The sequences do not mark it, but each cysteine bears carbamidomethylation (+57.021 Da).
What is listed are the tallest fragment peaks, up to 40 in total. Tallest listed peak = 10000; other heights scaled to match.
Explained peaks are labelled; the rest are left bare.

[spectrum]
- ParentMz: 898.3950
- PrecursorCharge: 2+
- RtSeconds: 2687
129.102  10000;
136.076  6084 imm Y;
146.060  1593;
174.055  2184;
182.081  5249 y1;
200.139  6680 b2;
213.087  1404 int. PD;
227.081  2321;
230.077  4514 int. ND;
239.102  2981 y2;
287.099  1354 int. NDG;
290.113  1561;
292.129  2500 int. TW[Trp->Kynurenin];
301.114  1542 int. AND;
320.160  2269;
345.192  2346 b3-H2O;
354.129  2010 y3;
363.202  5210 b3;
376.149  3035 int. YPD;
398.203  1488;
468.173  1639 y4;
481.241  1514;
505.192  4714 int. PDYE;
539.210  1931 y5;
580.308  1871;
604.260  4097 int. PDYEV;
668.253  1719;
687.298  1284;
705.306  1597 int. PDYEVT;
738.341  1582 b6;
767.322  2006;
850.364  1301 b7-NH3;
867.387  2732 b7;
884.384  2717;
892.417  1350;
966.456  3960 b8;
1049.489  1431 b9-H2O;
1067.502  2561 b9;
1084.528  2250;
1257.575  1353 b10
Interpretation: AKYPDYEVTW[Trp->Kynurenin]ANDGY
Probability: 90%
Modifications: oxidation to kynurenine on W10; Chemical formula: C82H110N18O28; Explained intensity: 67%; Source protein: 14 kDa phosphohistidine phosphatase (PHPT1, Q9NRX4); Protein positions: 111-125; Species: Homo sapiens; Observed mass: 1794.775 Da; Order not fixed by the main ion series: A1-K2, P4-Y6

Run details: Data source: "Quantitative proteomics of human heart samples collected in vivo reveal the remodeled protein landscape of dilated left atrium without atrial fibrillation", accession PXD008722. Species sampled: Homo sapiens. The sample: material: right atrium biopsy; clinical group: mitral valve regurgitation; fraction: 4. The protease here was trypsin. Peptides were fragmented with HCD and the spectra were recorded on Q Exactive.